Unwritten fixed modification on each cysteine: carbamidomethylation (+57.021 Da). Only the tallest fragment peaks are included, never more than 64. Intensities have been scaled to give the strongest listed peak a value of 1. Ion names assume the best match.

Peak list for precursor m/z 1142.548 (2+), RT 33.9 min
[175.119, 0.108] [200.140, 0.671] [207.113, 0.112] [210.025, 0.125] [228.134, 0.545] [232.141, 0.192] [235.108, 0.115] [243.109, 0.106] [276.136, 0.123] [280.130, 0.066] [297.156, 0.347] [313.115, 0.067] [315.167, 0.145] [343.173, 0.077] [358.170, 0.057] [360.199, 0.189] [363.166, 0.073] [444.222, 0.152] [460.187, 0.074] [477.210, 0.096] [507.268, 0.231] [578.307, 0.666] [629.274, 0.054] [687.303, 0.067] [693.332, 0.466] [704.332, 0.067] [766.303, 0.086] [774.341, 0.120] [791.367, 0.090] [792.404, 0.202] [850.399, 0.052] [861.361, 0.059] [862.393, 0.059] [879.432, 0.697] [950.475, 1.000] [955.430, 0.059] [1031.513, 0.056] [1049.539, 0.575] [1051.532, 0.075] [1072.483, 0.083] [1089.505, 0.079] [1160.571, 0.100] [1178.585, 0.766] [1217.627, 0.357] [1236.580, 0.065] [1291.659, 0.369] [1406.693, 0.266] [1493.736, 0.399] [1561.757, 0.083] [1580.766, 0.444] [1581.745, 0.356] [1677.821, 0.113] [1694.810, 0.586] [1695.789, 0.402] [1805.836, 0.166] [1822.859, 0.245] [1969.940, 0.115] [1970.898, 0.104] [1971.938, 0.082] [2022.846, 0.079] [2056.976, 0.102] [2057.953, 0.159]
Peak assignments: y1 (175.119), a2 (200.140), int(SF-CO) (207.113), b2 (228.134), y2 (232.141), int(SF) (235.108), int(QN) (243.109), int(FQ) (276.136), b3-H2O (297.156), b3 (315.167), y3-NH3 (343.173), y3 (360.199), int(SFQ) (363.166), b4-H2O (444.222), int(SFQN) (477.210), y4 (507.268), y5 (578.307), b6-NH3 (687.303), y6 (693.332), b6 (704.332), b7-NH3 (774.341), b7 (791.367), y7 (792.404), b8-NH3 (861.361), y8-NH3 (862.393), y8 (879.432), y9 (950.475), y10-H2O (1031.513), y10 (1049.539), y11-H2O (1160.571), y11 (1178.585), y12 (1291.659), y13 (1406.693), y14 (1493.736), y15 (1580.766), y16 (1694.810), y17-NH3 (1805.836), y17 (1822.859), y18 (1969.940), y19 (2056.976)
Best match: NISFQNSSDIEVASVDAFQGR (confidence 0.99)
Formula: C97H150N28O36
Calculated monoisotopic mass: 2283.0768 Da
Matched intensity: 80%
Measured neutral mass: 2283.081 Da

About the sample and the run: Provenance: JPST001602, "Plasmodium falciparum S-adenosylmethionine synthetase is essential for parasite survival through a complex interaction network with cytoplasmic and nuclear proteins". The sample: organism: Plasmodium falciparum; strain: NF54; extract: streptavidin pull-down of biotinylated proteins; method: nanoLC-MS/MS Orbitrap Exploris 480 DDA positive mode. Peptides were produced with trypsin as the protease. The technique used to fragment the peptides was HCD.